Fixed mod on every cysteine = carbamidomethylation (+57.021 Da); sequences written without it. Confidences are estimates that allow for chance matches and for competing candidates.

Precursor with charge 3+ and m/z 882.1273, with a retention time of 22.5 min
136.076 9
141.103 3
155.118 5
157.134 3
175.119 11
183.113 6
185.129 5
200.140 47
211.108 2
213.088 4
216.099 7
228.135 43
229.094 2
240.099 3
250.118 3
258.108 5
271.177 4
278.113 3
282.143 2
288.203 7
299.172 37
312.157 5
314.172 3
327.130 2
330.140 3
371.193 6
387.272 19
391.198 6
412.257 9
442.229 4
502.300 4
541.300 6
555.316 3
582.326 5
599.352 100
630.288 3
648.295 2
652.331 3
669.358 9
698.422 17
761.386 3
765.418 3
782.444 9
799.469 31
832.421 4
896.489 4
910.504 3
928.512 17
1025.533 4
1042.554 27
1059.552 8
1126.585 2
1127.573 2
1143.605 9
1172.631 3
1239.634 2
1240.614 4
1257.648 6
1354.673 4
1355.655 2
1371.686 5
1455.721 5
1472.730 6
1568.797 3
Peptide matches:
1) NIALEQINYLTNNTNETVPDVIR [99%]
Modifications: none | Formula: C114H186N32O40 | Calculated mass: 2643.3504 Da | Precursor mass error: +3.7 ppm | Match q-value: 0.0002 | From protein: Osmiophilic body protein G377 (PF3D7_1250100, Q8I4T3)
Interpreted peaks: 136.08 -> imm(Y) | 157.13 -> int. IA-CO | 175.12 -> y1 | 185.13 -> int. IA | 200.14 -> a2 | 211.11 -> b2-NH3 | 213.09 -> int. PD | 216.10 -> int. TN | 228.14 -> b2 | 229.09 -> int. NN | 240.10 -> int. EQ-H2O | 250.12 -> int. NY-CO | 258.11 -> int. EQ | 271.18 -> a3 | 278.11 -> int. NY | 282.14 -> b3-NH3 | 288.20 -> y2 | 299.17 -> b3 | 312.16 -> int. VPD | 314.17 -> int. ALE | 330.14 -> int. TNN | 371.19 -> int. LEQ | 387.27 -> y3 | 391.20 -> int. INY | 412.26 -> b4 | 442.23 -> int. ALEQ | 502.30 -> y4 | 541.30 -> b5 | 582.33 -> y5-NH3 | 599.35 -> y5 | 652.33 -> b6-NH3 | 669.36 -> b6 | 698.42 -> y6 | 765.42 -> b7-NH3 | 782.44 -> b7 | 799.47 -> y7 | 896.49 -> b8 | 910.50 -> y8-H2O | 928.51 -> y8 | 1025.53 -> y9-NH3 | 1042.55 -> y9 | 1059.55 -> b9 | 1126.59 -> y10-NH3 | 1143.61 -> y10 | 1172.63 -> b10 | 1239.63 -> y11-H2O | 1240.61 -> y11-NH3 | 1257.65 -> y11 | 1354.67 -> y12-NH3 | 1371.69 -> y12 | 1455.72 -> y13-NH3 | 1472.73 -> y13 | 1568.80 -> y14-NH3

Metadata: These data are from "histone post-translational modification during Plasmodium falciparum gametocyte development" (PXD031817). The sample was taken from Plasmodium falciparum 3D7. Saponin-released gametocytes lysed in Triton buffer; histones acid-extracted (0.25 M HCl), TCA-precipitated, separated by SDS-PAGE, three gel slices digested with trypsin, chymotrypsin or elastase; NanoAcquity nanoLC coupled to Q Exactive Plus Orbitrap MS/MS. The sample: strain: 3D7; material: gametocytes; extract: acid-extracted histones, in-gel digest. Cleaved with trypsin. Tandem mass spectra were obtained on Q Exactive Plus.